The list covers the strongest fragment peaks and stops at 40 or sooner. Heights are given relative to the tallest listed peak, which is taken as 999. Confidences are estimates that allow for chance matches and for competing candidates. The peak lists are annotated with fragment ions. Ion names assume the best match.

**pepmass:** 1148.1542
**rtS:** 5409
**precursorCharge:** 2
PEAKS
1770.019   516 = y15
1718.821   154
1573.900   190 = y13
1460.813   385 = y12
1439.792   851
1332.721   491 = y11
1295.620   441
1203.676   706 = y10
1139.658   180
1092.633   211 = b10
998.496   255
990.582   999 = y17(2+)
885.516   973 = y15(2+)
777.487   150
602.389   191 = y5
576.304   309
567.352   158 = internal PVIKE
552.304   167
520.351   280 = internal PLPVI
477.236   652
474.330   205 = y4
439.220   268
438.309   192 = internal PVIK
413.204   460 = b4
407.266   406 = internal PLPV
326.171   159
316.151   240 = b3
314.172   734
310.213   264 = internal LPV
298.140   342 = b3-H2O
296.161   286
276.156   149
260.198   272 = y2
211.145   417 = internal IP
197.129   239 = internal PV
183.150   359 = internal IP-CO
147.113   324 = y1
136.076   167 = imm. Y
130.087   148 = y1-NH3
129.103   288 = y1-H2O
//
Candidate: DSIPLPVIKEPNQYVQTILK 0.99
Mods: none | Molecular formula: C106H175N25O31 | Calculated monoisotopic mass: 2294.2886 Da | Bonds covered: 11 of 19 | Protein: Ral GTPase-activating protein subunit beta (RALGAPB, Q86X10) | Location: 102-121 | Organism: Homo sapiens

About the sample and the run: Species: Homo sapiens. Digest: trypsin. Frag. method: HCD.